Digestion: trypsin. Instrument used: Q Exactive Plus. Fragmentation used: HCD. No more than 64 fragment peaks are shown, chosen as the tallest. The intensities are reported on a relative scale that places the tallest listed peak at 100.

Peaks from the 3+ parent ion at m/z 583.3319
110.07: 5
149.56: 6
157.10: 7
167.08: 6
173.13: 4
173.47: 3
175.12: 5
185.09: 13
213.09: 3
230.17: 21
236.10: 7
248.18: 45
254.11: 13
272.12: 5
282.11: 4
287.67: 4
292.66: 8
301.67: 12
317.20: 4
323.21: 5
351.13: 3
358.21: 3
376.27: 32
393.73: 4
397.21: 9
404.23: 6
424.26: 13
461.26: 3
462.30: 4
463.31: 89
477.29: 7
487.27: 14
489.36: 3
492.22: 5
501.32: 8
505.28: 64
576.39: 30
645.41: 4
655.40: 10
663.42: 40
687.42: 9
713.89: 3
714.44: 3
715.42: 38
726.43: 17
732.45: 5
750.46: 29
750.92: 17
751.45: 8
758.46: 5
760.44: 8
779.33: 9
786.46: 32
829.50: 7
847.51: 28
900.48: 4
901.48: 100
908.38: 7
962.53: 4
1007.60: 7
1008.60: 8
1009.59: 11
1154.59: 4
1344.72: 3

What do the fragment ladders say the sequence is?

For the precursor at m/z 583.3319 in charge state 3+, the neutral mass is 1746.974 Da.

The y series goes from the C-terminus, and its starting value is water plus a proton (19.018):
y1 376.27: +357.25 = K(+229.16)
y2 463.31: +87.04 = S
y3 576.39: +113.08 = L/I
y4 663.42: +87.03 = S
y5 750.46: +87.04 = S
y6 847.51: +97.05 = P
y7 962.53: +115.02 = D
From the last y ion to the whole peptide (MH+): 785.45 = an open gap

b-ion series, N-terminus onward, starting at 1.007 (a proton):
b1 317.20: +316.19 = S with the terminal +229.16
b2 404.23: +87.03 = S
b3 505.28: +101.05 = T
b5 715.42: +210.14 = perhaps L/I + P (order unknown)
b6 786.46: +71.04 = A
b7 901.48: +115.02 = D

So far the sequence reads [TMT6plex]-SST[gap 210.14]ADPSSLSK[TMT6plex], with masses in place of the unread parts. Any L could be I.

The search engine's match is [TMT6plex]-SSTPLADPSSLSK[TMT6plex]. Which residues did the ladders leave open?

- PL: calculated 210.137, observed 210.14
Peptide mass: 1746.977 Da (calculated).

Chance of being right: 0.99
Explained peaks: y1 +K[TMT6plex] (376.27), y2 +S (463.31), y3 +L (576.39), y4 +S (663.42), y5 +S (750.46), y6 +P (847.51), y6^2 (424.26), y7 +D (962.53), b1 +[TMT6plex]-S (317.20), b2 +S (404.23), b3 +T (505.28), b5 +PL (715.42), b6 +A (786.46), b7 +D (901.48), y4-H2O (645.41), y4-H2O^2 (323.21), y5-H2O (732.45), y6-H2O (829.50), b3-H2O (487.27), b10-H2O (1154.59), a3 (477.29), a5 (687.42), a6 (758.46), internal PS-CO (157.10), internal PS-H2O (167.08), internal PS (185.09), internal DP (213.09), internal PSS-H2O (254.11), internal PSS (272.12), internal PLAD (397.21), cleaved tag (230.17)